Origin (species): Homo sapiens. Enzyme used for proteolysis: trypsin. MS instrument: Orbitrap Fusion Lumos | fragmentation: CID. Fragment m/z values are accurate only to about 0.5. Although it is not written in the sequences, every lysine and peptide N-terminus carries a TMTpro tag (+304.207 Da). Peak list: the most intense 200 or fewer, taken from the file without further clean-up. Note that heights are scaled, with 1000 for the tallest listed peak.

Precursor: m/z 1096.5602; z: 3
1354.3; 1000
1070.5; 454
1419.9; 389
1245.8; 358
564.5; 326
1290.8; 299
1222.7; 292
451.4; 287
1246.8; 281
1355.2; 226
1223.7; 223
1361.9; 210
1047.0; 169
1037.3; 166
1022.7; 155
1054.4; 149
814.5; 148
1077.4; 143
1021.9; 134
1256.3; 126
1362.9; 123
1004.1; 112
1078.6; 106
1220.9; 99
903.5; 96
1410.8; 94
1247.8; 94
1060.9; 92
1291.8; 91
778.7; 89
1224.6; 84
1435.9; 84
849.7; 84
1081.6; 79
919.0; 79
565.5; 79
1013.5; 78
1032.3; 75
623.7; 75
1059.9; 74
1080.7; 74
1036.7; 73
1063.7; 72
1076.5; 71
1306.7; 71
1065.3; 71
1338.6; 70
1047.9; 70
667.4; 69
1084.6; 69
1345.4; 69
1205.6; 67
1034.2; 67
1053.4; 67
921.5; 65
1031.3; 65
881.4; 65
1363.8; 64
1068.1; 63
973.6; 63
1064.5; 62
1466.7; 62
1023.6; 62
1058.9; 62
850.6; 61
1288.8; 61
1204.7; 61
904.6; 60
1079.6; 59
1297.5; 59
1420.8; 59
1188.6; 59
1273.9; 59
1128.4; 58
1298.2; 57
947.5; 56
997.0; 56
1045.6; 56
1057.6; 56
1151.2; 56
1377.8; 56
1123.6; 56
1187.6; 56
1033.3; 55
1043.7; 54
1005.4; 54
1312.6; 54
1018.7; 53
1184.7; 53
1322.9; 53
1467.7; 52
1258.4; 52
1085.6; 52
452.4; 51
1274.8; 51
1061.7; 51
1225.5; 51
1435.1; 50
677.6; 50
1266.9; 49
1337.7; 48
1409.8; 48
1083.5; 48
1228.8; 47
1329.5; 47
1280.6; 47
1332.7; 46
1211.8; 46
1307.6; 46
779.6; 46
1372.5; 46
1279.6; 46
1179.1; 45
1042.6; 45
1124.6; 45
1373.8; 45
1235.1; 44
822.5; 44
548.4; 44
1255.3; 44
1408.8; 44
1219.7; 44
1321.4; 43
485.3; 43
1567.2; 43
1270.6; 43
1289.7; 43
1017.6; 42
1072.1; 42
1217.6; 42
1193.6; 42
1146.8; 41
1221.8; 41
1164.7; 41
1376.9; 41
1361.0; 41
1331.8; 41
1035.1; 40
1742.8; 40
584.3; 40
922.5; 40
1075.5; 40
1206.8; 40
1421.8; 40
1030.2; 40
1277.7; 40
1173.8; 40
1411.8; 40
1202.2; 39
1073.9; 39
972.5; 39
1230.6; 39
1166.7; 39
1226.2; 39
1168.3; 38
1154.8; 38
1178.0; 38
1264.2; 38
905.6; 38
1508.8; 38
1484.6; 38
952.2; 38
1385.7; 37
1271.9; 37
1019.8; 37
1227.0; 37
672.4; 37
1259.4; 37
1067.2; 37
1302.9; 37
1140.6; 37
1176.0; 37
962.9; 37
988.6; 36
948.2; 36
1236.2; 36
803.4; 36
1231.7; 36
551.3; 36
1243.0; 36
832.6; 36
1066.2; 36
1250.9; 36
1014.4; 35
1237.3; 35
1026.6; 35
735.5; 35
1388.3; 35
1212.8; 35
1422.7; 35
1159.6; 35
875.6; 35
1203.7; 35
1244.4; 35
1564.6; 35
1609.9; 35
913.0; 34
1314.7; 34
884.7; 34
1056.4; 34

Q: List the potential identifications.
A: LEQDMTTVDEGDEGSMPADIATLLK - 0.90

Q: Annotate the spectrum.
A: 451.4: y1, 452.4: y1 13C, 564.5: y2, 565.5: y2 13C, 677.6: y3, 778.7: y4, 779.6: y4 13C, 849.7: y5, 903.5: b5-18, 904.6: b5-18 13C, 921.5: b5, 922.5: b5 13C, 1021.9: b16^2+, 1070.5: b17^2+, 1123.6: b7, 1124.6: b7 13C, 1222.7: b8, 1223.7: b8 13C, 1245.8: y9, 1246.8: y9 13C, 1337.7: b9, 1376.9: y10, 1435.9: y24^2+, 1466.7: b10, 1467.7: b10 13C

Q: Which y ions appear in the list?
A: y1, y2, y3, y4, y5, y9, y10 and y24.

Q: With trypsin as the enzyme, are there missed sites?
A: Missed sites: 0.

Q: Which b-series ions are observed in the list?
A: b5, b7, b8, b9, b10, b16 and b17.